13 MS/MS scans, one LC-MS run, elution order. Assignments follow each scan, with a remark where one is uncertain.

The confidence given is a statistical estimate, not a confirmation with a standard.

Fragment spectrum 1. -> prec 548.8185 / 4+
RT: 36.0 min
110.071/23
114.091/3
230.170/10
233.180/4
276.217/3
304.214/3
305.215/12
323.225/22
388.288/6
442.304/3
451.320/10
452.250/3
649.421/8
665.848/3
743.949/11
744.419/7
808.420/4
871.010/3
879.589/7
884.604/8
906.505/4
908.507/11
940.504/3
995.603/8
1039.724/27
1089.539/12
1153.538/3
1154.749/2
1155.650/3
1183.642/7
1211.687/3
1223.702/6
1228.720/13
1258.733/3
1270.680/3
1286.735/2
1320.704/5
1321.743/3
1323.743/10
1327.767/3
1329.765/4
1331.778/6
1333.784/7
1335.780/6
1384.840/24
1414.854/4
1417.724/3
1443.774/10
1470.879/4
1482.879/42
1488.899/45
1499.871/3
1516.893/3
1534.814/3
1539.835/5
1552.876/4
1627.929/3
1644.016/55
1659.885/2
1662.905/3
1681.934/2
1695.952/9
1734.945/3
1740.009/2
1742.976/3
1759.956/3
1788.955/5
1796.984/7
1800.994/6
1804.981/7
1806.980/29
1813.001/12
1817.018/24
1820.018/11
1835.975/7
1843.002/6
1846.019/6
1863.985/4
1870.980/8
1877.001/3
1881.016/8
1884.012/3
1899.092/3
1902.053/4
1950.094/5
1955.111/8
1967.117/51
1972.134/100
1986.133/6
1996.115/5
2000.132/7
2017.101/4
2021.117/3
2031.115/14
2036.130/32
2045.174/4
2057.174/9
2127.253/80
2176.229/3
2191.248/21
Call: (tmtpro)-M(ox)LQDTEDK(tmtpro)RK(tmtpro)
Probability: 90%
Also possible: none found
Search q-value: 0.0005
Identified fragments:
304.21: y2(2+)
305.22: whole tag
451.32: y1
452.25: b1
744.42: b4-CH4SO
808.42: b4
871.01: y9(2+)
1039.72: y3
1089.54: b7-CH4SO
1153.54: b7
1154.75: y4
1384.84: y6
1499.87: y7
1627.93: y8

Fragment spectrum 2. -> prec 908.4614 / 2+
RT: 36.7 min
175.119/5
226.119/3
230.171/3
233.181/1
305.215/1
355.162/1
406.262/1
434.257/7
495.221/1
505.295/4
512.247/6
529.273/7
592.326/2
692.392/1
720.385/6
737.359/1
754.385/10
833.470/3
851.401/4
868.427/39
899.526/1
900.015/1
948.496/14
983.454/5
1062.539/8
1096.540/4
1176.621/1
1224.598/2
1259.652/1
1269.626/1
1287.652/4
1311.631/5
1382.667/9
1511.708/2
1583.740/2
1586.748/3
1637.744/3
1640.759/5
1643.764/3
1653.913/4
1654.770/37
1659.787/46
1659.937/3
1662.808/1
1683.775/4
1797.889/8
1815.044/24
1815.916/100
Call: (tmtpro)-EASQIDNPQPQER
Probability: 99%
Also possible: none found
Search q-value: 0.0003
Identified fragments:
175.12: y1
305.22: whole tag
355.16: internal-PQE
406.26: a1
434.26: b1
505.30: b2
512.25: y4-NH3
529.27: y4
592.33: b3
692.39: a4
720.39: b4
737.36: y6-NH3
754.39: y6
833.47: b5
851.40: y7-NH3
868.43: y7
948.50: b6
983.45: y8
1062.54: b7
1096.54: y9
1224.60: y10
1259.65: a9
1287.65: b9
1311.63: y11
1382.67: y12
1815.92: p

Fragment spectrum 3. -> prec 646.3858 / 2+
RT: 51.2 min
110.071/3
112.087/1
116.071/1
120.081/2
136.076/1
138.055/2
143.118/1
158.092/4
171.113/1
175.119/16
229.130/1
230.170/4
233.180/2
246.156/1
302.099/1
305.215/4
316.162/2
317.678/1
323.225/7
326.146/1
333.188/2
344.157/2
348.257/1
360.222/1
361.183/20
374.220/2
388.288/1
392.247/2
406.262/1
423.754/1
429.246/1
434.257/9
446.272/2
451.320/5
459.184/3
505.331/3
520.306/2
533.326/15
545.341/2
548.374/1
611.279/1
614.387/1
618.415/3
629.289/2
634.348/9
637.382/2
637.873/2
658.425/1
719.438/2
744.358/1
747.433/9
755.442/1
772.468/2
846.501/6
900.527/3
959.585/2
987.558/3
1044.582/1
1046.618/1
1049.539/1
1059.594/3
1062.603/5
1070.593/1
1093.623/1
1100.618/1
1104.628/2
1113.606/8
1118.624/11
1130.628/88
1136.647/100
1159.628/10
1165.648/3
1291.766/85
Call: (tmtpro)-SQNIVLSAR
Probability: 90%
Also possible: none found
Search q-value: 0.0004; Protein: NBAS subunit of NRZ tethering complex (Nbas, F1M0U5)
Identified fragments:
112.09: immonium R-NH3
158.09: y1-NH3
175.12: y1
229.13: y2-NH3
246.16: y2
305.22: whole tag
316.16: y3-NH3
333.19: y3
392.25: b1
429.25: y4-NH3
446.27: y4
520.31: b2
545.34: y5
634.35: b3
637.38: p-H2O(2+)
637.87: p-NH3(2+)
658.43: y6
719.44: a4
747.43: b4
755.44: y7-NH3
772.47: y7
846.50: b5
900.53: y8
959.59: b6
1046.62: b7
1100.62: b8-NH3
1291.77: p

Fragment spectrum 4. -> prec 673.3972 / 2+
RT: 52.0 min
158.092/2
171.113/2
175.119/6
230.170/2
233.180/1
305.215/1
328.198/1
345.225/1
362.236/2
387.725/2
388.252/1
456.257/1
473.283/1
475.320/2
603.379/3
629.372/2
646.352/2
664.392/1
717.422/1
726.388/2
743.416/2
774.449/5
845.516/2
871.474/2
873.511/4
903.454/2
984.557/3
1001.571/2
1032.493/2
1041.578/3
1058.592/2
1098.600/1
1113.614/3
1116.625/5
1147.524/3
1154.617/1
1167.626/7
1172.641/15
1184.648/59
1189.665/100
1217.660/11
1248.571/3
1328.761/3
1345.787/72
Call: (tmtpro)-GLQNGVQGLR
Probability: 90%
Also possible: none found
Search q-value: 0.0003; Protein: L-2-hydroxyglutarate dehydrogenase, mitochondrial (L2hgdh, D3ZVS2)
Identified fragments:
158.09: y1-NH3
175.12: y1
305.22: whole tag
328.20: y3-NH3
345.23: y3
362.24: b1
456.26: y4-NH3
473.28: y4
475.32: b2
603.38: b3
629.37: y6
664.39: p-H2O(2+)
717.42: b4
726.39: y7-NH3
743.42: y7
774.45: b5
845.52: a6
871.47: y8
873.51: b6
984.56: y9
1001.57: b7
1058.59: b8
1345.79: p

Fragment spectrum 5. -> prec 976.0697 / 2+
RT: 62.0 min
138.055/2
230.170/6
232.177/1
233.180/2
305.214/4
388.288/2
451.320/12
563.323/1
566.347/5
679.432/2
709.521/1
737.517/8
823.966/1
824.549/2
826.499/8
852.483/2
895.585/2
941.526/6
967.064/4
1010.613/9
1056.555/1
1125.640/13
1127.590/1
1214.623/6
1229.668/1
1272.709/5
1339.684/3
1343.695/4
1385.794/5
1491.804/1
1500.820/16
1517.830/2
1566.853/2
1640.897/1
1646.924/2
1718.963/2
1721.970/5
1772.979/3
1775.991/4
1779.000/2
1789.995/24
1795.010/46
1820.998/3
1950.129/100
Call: (tmtpro)-K(tmtpro)SADDFIDK(tmtpro)
Probability: 99%
Also possible: none found
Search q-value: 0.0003; Protein: Nck-associated protein 1 (Nckap1, P55161)
Identified fragments:
305.21: whole tag
451.32: y1
563.32: b5(2+)
566.35: y2
679.43: y3
709.52: a1
737.52: b1
824.55: b2
826.50: y4
895.59: b3
941.53: y5
967.06: p-H2O(2+)
1010.61: b4
1056.56: y6
1125.64: b5
1127.59: y7
1214.62: y8
1272.71: b6
1385.79: b7
1500.82: b8

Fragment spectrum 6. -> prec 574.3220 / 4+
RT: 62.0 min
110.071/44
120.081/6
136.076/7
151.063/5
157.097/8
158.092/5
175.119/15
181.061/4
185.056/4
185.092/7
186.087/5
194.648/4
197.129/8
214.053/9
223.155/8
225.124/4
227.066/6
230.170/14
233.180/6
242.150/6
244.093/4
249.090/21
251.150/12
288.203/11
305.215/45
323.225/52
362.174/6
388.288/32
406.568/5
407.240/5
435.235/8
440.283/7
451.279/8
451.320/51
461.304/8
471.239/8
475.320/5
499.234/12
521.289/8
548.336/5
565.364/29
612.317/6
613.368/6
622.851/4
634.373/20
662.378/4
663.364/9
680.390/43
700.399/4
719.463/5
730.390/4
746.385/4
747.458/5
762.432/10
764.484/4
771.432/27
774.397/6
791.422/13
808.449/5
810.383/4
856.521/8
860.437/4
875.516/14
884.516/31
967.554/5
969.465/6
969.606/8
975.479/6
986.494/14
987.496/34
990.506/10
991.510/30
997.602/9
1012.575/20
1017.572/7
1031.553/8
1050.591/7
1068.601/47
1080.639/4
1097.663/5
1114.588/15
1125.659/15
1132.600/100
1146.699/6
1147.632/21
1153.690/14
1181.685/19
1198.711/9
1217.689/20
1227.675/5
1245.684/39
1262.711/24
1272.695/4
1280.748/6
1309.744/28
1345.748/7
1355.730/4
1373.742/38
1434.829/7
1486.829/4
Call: (tmtpro)-TM(ox)LHLTDIQLQDNK(tmtpro)
Probability: 99%
Also possible: none found
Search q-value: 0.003; Protein: Phosphatidylinositol-3-phosphatase SAC1 (Sacm1l, Q9ES21)
Identified fragments:
110.07: immonium H
305.22: whole tag
451.32: y1
548.34: y2-NH3
565.36: y2
662.38: y3-H2O
663.36: y3-NH3
680.39: y3
791.42: y4-NH3
808.45: y4
1017.57: b6
1068.60: b7-CH4SO
1114.59: b7-H2O
1132.60: b7
1147.63: p(2+)
1181.69: b8-CH4SO
1217.69: a8
1227.68: b8-H2O
1245.68: b8
1309.74: b9-CH4SO
1345.75: a9
1355.73: b9-H2O
1373.74: b9
1486.83: b10

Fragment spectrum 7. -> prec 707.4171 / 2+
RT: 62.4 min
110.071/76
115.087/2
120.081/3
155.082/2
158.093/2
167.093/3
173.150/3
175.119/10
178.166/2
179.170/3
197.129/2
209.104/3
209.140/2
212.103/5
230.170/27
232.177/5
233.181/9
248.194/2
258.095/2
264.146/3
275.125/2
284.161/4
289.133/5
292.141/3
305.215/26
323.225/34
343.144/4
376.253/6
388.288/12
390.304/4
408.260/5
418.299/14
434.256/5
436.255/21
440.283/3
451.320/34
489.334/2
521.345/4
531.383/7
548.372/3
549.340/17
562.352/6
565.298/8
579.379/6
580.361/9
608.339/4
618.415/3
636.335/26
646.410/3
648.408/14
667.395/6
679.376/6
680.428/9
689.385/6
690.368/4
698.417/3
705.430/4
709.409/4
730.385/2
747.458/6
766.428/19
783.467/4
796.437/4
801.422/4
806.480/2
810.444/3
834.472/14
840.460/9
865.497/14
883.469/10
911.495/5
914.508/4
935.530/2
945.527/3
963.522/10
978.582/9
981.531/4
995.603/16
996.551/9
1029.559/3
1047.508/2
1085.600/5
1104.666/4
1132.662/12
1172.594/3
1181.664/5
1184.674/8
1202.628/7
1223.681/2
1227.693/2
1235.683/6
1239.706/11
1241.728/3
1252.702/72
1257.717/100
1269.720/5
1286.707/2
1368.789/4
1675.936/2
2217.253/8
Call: (tmtpro)-MIVGEEK(tmtpro)
Probability: 99%
Also possible: none found
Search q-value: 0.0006
Identified fragments:
305.22: whole tag
408.26: a1
436.26: b1
451.32: y1
521.35: a2
549.34: b2
562.35: y2-H2O
580.36: y2
648.41: b3
698.42: p-H2O(2+)
705.43: b4
709.41: y3
766.43: y4
806.48: a5
834.47: b5
865.50: y5
963.52: b6
978.58: y6

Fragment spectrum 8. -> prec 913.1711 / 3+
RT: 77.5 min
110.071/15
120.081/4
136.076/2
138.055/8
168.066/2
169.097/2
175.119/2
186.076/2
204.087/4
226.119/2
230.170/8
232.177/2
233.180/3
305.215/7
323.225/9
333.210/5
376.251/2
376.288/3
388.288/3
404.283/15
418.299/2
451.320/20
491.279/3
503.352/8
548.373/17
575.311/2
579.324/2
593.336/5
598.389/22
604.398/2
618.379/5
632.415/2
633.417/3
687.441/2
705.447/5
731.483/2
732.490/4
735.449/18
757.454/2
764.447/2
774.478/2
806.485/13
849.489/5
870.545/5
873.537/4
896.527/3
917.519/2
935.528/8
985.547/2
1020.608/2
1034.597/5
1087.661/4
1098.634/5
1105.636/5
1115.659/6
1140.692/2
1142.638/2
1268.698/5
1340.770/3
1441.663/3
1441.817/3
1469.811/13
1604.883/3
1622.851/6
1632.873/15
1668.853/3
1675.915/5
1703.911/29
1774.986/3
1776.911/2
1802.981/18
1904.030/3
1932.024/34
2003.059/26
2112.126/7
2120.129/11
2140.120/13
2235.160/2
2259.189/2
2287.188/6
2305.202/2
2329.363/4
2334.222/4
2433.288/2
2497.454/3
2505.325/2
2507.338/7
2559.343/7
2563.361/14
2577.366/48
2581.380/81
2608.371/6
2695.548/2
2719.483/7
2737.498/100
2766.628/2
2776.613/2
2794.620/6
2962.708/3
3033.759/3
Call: (tmtpro)-VVDRPMLPQEYAVEAHFK(tmtpro)
Probability: 99%
Also possible: none found
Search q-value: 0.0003
Identified fragments:
110.07: immonium H
120.08: immonium F
136.08: immonium Y
226.12: internal-PQ
305.22: whole tag
376.29: a1
404.28: b1
451.32: y1
503.35: b2
598.39: y2
618.38: b3
735.45: y3
757.45: b4-NH3
774.48: b4
806.49: y4
917.52: y5-H2O
935.53: y5
985.55: b6-NH3
1034.60: y6
1087.66: a7
1098.63: b7-NH3
1105.64: y7
1115.66: b7
1268.70: y8
1340.77: b9
1441.82: a10
1469.81: b10
1604.88: a11
1622.85: y11
1632.87: b11
1675.92: a12
1703.91: b12
1774.99: a13
1802.98: b13
1904.03: a14
1932.02: b14
2003.06: b15
2112.13: a16
2120.13: y15
2140.12: b16
2235.16: y16
2259.19: a17
2287.19: b17
2334.22: y17
2737.50: p

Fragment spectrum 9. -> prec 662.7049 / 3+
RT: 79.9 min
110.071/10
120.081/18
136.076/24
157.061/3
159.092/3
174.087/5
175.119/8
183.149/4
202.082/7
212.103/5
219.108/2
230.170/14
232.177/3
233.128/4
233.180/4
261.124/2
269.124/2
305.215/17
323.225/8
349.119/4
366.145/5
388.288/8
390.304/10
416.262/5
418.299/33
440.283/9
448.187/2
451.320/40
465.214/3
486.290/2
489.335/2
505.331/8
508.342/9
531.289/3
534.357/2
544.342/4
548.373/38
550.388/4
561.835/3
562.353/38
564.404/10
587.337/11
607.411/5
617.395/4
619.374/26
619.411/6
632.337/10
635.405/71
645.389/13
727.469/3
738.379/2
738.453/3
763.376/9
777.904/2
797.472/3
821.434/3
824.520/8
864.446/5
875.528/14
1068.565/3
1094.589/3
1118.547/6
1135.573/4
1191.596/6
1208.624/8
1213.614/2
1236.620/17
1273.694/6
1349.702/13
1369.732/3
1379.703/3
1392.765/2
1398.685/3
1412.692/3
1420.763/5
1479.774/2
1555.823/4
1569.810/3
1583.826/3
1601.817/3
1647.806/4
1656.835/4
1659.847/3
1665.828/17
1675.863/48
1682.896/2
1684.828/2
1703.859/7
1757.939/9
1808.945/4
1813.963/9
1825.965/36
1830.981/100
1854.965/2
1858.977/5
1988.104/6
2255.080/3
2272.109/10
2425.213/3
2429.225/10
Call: (tmtpro)-LAEMDRDLMVGK(tmtpro)
Probability: 90%
Also possible: none found
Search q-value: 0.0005; Protein: Protein LZIC (Lzic, Q5PQN7)
Identified fragments:
305.22: whole tag
390.30: a1
418.30: b1
451.32: y1
489.34: b2
508.34: y2
561.84: y7(2+)
607.41: y3
738.45: y4
864.45: b5
1118.55: b7-NH3
1135.57: b7
1379.70: b9
1479.77: y10-H2O

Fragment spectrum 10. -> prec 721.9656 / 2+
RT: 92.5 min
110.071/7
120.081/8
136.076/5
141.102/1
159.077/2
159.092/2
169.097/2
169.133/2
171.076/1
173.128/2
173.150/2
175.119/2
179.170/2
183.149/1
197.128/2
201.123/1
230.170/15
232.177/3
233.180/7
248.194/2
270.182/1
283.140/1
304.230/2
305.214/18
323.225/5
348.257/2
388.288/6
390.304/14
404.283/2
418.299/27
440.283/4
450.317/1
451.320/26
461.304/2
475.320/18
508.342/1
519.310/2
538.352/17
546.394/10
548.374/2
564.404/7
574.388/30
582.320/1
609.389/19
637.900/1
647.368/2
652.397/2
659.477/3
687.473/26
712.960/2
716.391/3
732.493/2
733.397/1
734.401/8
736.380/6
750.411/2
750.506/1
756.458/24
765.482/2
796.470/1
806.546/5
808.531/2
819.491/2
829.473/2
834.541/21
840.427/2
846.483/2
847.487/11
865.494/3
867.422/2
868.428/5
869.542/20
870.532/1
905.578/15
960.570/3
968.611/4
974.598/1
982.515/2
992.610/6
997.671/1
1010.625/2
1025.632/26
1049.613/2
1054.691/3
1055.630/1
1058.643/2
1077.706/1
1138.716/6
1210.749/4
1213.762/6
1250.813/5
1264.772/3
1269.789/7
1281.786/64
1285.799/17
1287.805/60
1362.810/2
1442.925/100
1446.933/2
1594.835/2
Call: (tmtpro)-IGVLFASK(tmtpro)
Probability: 99%
Also possible: none found
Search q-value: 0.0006; Protein: Vesicular acetylcholine transporter (Slc18a3, Q62666)
Identified fragments:
120.08: immonium F
270.18: internal-GVL
305.21: whole tag
390.30: a1
418.30: b1
451.32: y1
475.32: b2
538.35: y2
546.39: a3
574.39: b3
609.39: y3
659.48: a4
687.47: b4
712.96: p-H2O(2+)
756.46: y4
806.55: a5
834.54: b5
869.54: y5
905.58: b6
968.61: y6
974.60: b7-H2O
992.61: b7
1025.63: y7
1442.93: p

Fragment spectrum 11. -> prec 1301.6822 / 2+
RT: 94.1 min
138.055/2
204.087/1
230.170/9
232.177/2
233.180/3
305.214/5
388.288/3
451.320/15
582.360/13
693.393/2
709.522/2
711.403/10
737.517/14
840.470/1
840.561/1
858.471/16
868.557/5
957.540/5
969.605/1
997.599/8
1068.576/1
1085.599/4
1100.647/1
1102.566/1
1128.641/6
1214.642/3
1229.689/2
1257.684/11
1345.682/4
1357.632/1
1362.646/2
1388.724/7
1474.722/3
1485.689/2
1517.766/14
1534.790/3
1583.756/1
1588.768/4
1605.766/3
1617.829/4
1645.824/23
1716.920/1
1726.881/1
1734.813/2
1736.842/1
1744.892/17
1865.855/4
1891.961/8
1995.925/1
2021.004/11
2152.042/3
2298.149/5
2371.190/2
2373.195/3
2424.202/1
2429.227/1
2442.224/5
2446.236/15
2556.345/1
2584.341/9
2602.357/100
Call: (tmtpro)-K(tmtpro)MEMEMEQVFEMK(tmtpro)
Probability: 99%
Also possible: none found
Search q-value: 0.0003
Identified fragments:
305.21: whole tag
451.32: y1
582.36: y2
693.39: y3-H2O
709.52: a1
711.40: y3
737.52: b1
840.56: a2
858.47: y4
868.56: b2
957.54: y5
969.61: a3
997.60: b3
1068.58: y6-NH3
1085.60: y6
1100.65: a4
1128.64: b4
1214.64: y7
1229.69: a5
1257.68: b5
1345.68: y8
1388.72: b6
1474.72: y9
1517.77: b7
1605.77: y10
1617.83: a8
1645.82: b8
1726.88: b9-H2O
1734.81: y11
1744.89: b9
1865.86: y12
1891.96: b10
2021.00: b11
2152.04: b12
2602.36: p

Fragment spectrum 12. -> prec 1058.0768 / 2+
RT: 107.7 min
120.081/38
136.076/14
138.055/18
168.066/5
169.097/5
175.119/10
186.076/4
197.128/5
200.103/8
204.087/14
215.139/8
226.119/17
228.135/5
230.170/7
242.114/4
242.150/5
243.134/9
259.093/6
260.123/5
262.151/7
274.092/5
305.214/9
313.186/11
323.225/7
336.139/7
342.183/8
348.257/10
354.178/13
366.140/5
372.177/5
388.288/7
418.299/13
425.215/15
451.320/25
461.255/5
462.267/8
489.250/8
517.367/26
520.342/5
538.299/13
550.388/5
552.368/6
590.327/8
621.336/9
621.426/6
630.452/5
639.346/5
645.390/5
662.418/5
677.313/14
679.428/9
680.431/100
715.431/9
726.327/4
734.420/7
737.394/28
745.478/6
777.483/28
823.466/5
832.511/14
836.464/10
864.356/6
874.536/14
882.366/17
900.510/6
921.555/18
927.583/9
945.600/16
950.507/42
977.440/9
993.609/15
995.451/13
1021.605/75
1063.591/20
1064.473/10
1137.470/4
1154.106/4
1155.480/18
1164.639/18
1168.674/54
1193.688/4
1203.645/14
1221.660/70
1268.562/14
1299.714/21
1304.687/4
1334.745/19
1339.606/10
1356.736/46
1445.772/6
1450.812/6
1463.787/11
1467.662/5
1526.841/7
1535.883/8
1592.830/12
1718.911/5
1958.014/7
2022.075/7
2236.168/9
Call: (tmtpro)-GSVFSFLFDMATGK(tmtpro)
Probability: 60%
Also possible: none found
Identified fragments:
120.08: immonium F
305.21: whole tag
451.32: y1
520.34: a3
662.42: y4-H2O
680.43: y4
1304.69: b9

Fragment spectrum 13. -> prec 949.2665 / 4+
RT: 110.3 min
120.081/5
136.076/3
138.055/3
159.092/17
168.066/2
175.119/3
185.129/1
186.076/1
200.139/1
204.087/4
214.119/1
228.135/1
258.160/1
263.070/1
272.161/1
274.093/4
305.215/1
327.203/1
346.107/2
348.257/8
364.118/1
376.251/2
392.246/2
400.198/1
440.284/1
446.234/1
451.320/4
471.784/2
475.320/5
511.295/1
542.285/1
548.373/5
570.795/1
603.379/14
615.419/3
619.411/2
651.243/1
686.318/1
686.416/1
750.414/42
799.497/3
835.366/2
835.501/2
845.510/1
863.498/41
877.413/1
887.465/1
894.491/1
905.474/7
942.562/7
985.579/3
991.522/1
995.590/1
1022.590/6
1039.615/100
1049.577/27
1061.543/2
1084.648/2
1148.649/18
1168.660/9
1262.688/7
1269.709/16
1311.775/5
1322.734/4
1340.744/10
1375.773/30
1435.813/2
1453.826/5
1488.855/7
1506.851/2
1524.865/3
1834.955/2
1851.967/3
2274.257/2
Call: (tmtpro)-AVQM(ox)LWVNLIM(ox)DTFASLALATEPPTETLLLR
Probability: 99%
Also possible: none found
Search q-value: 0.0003; Protein: Plasma membrane calcium-transporting ATPase 2 (Atp2b2, P11506)
Identified fragments:
120.08: immonium F
159.09: immonium W
175.12: y1
185.13: internal-LA
200.14: internal-VQ-CO
214.12: internal-VN
228.14: internal-VQ
263.07: internal-M(ox)D
272.16: internal-ASL
305.22: whole tag
327.20: internal-VNL
346.11: internal-M(ox)DT-H2O
348.26: a1
364.12: internal-M(ox)DT
376.25: b1
400.20: internal-WVN
440.28: internal-VNLI
471.78: y8(2+)
475.32: b2
542.29: internal-PTETL
603.38: b3
615.42: y5
686.42: b4-CH4SO
750.41: b4
799.50: b5-CH4SO
835.50: a5
845.51: y7
863.50: b5
942.56: y8
985.58: b6-CH4SO
1039.62: y9
1049.58: b6
1084.65: b7-CH4SO
1148.65: b7
1168.66: y10
1262.69: b8
1269.71: y11
1311.78: b9-CH4SO
1322.73: y12-H2O
1340.74: y12
1375.77: b9
1435.81: y13-H2O
1453.83: y13
1488.86: b10
1506.85: y14-H2O
1524.87: y14
1834.96: b13-NH3
1851.97: b13

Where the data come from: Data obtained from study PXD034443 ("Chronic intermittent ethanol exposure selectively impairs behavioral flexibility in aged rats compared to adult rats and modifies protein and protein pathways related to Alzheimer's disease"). Sample origin: Rattus norvegicus. Sample conditions: material: hippocampus; time: young adult (8 weeks old at start); tmt mix: ethanol gavage and water gavage rats; fraction: 4. Proteins were digested with trypsin. The mass spectrometer was Q Exactive HF.